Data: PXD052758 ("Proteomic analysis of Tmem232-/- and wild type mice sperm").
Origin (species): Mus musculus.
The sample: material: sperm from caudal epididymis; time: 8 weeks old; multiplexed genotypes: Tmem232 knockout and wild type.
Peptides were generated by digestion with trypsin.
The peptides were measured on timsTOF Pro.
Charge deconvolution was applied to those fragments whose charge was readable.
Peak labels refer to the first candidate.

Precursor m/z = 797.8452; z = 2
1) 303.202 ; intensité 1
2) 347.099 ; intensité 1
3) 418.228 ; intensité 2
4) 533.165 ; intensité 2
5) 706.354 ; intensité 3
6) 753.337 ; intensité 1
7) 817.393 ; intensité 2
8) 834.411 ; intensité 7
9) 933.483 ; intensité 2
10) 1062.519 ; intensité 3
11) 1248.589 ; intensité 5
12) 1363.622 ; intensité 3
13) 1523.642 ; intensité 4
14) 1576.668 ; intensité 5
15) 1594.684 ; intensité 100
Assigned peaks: 1594.68 (precursor), 834.41 (y7), 1248.59 (y11), 1523.64 (y13), 1363.62 (y12), 1062.52 (y9), 706.35 (y6), 933.48 (y8), 418.23 (y4), 817.39 (y7-NH3), 533.17 (b5), 303.20 (y3), 347.10 (b3)
Best match: AC[+57.0215]DGEEVQC[+57.0215]KN[+0.9840]GVK - 99%
Molecular formula: C62H103N19O26S2
Theoretical neutral mass: 1593.6763 Da
Backbone bonds with an ion: 9 of 13
Source protein: Inactive ribonuclease-like protein 9 (Rnase9, P60154)
Residues the ladder does not order: G4-E5, C9-K10, G12-K14